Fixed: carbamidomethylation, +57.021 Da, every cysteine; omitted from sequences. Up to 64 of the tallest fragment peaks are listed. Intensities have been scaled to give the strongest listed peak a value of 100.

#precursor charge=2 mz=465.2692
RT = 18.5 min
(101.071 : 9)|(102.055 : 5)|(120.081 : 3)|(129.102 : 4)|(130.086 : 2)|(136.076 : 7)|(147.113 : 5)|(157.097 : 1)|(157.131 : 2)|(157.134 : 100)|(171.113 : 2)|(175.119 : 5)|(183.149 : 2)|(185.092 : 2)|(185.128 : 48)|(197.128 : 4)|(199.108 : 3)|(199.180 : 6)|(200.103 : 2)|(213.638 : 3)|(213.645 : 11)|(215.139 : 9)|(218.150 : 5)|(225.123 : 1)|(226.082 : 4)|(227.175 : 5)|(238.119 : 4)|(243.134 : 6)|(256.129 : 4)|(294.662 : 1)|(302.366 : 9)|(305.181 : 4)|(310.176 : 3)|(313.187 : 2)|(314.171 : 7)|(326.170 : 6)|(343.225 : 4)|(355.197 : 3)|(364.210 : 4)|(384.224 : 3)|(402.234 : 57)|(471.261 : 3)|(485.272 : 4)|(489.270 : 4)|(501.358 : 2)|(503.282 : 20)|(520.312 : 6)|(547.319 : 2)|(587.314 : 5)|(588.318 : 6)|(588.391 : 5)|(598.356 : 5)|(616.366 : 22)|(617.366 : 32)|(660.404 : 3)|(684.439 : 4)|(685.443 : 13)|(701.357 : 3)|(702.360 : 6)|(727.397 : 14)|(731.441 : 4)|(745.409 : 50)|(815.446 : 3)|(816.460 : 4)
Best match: ALELTPSAK
Confidence: 99%
PTMs: none; Calculated mass: 928.5229 Da; Share of listed intensity explained: 66%; Measured neutral mass: 928.524 Da
Identified fragments:
(101.071 : 9) <unknown>|(102.055 : 5) <imm E>|(120.081 : 3) <unknown>|(129.102 : 4) <y1-H2O>|(130.086 : 2) <y1-NH3>|(136.076 : 7) <unknown>|(147.113 : 5) <y1>|(157.097 : 1) <internal PS-CO>|(157.131 : 2) <unknown>|(157.134 : 100) <a2>|(171.113 : 2) <internal TP-CO>|(175.119 : 5) <unknown>|(183.149 : 2) <unknown>|(185.092 : 2) <internal PS>|(185.128 : 48) <b2>|(197.128 : 4) <internal LT-H2O>|(199.108 : 3) <internal TP>|(199.180 : 6) <unknown>|(200.103 : 2) <unknown>|(213.638 : 3) <unknown>|(213.645 : 11) <unknown>|(215.139 : 9) <internal LT>|(218.150 : 5) <y2>|(225.123 : 1) <internal LE-H2O>|(226.082 : 4) <unknown>|(227.175 : 5) <unknown>|(238.119 : 4) <internal PSA-H2O>|(243.134 : 6) <internal LE>|(256.129 : 4) <internal PSA>|(294.662 : 1) <unknown>|(302.366 : 9) <unknown>|(305.181 : 4) <y3>|(310.176 : 3) <unknown>|(313.187 : 2) <unknown>|(314.171 : 7) <b3>|(326.170 : 6) <unknown>|(343.225 : 4) <unknown>|(355.197 : 3) <unknown>|(364.210 : 4) <unknown>|(384.224 : 3) <y4-H2O>|(402.234 : 57) <y4>|(471.261 : 3) <unknown>|(485.272 : 4) <y5-H2O>|(489.270 : 4) <unknown>|(501.358 : 2) <unknown>|(503.282 : 20) <y5>|(520.312 : 6) <unknown>|(547.319 : 2) <unknown>|(587.314 : 5) <unknown>|(588.318 : 6) <unknown>|(588.391 : 5) <unknown>|(598.356 : 5) <y6-H2O>|(616.366 : 22) <y6>|(617.366 : 32) <unknown>|(660.404 : 3) <unknown>|(684.439 : 4) <unknown>|(685.443 : 13) <unknown>|(701.357 : 3) <unknown>|(702.360 : 6) <unknown>|(727.397 : 14) <y7-H2O>|(731.441 : 4) <unknown>|(745.409 : 50) <y7>|(815.446 : 3) <unknown>|(816.460 : 4) <unknown>

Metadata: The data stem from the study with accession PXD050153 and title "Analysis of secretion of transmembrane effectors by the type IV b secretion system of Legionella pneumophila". The sample was taken from Legionella pneumophila. The digestion used trypsin. Mass spectrometer: Q Exactive. Fragmentation method: HCD.